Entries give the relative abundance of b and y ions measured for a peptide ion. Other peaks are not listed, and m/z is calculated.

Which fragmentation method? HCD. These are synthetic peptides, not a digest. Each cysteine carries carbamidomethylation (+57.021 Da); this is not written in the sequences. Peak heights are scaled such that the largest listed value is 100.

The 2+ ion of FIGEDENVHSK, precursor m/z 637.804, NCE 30
    147.113 -- 1.0 = y1
    234.145 -- 6.0 = y2
    261.160 -- 18.0 = b2
    318.181 -- 4.0 = b3
    371.204 -- 16.0 = y3
    414.696 -- 2.0 = y7 2+
    447.224 -- 1.0 = b4
    470.272 -- 3.0 = y4
    507.728 -- 13.0 = y9 2+
    564.270 -- 11.0 = y10 2+
    584.315 -- 5.0 = y5
    713.358 -- 7.0 = y6
    828.385 -- 14.0 = y7
    957.427 -- 6.0 = y8
    1014.449 -- 100.0 = y9
    1041.464 -- 2.0 = b9
    1127.533 -- 4.0 = y10
    1128.496 -- 1.0 = b10

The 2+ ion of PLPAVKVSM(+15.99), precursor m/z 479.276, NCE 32
    166.053 -- 22.0 = y1
    211.144 -- 36.0 = b2
    253.085 -- 10.0 = y2
    352.154 -- 5.0 = y3
    374.207 -- 100.0 = y7 2+
    430.749 -- 2.0 = y8 2+
    480.249 -- 23.0 = y4
    579.317 -- 27.0 = y5
    650.354 -- 32.0 = y6
    747.407 -- 80.0 = y7
    860.491 -- 3.0 = y8

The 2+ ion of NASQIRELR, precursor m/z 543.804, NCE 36
    175.119 -- 100.0 = y1
    186.087 -- 38.0 = b2
    273.119 -- 6.0 = b3
    288.203 -- 92.0 = y2
    417.246 -- 17.0 = y3
    486.783 -- 13.0 = y8 2+
    799.406 -- 38.0 = b7
    901.521 -- 9.0 = y7
    912.490 -- 20.0 = b8

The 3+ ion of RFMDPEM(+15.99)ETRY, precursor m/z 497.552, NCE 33
    182.081 -- 3.0 = y1
    304.177 -- 5.0 = b2
    324.152 -- 3.0 = b5 2+
    338.182 -- 3.0 = y2
    358.158 -- 2.0 = y5 2+
    435.217 -- 10.0 = b3
    439.230 -- 18.0 = y3
    462.191 -- 2.0 = b7 2+
    471.205 -- 5.0 = y7 2+
    550.244 -- 100.0 = b4
    568.273 -- 23.0 = y4
    647.297 -- 16.0 = b5
    715.308 -- 24.0 = y5
    776.340 -- 18.0 = b6
    844.351 -- 4.0 = y6